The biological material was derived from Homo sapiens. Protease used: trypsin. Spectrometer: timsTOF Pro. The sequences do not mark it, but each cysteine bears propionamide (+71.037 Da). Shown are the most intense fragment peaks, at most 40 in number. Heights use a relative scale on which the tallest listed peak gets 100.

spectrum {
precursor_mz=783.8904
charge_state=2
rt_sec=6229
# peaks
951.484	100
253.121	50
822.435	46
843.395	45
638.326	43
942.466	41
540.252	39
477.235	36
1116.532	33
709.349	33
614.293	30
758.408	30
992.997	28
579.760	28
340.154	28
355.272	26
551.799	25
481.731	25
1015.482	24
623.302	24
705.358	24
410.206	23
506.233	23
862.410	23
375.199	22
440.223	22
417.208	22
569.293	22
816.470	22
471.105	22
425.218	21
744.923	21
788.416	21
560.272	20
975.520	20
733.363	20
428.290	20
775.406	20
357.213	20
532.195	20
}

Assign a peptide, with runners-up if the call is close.
FVYEVALEYLSSF [confident]

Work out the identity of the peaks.
253.121 → y2
340.154 → y3
410.206 → b3
638.326 → b5
709.349 → b6
822.435 → b7
951.484 → b8
477.235 → internal ALEY

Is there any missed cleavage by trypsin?
None.

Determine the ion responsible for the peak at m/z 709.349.
The ion at m/z 709.349 is b6, corresponding to the first 6 residues (FVYEVA), charge 1+.

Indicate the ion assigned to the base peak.
The peak at m/z 951.484 comes from b8, that is, the first 8 residues (FVYEVALE), charge 1+.

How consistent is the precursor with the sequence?
Calculated m/z 783.8900 implies an error of +0.6 ppm.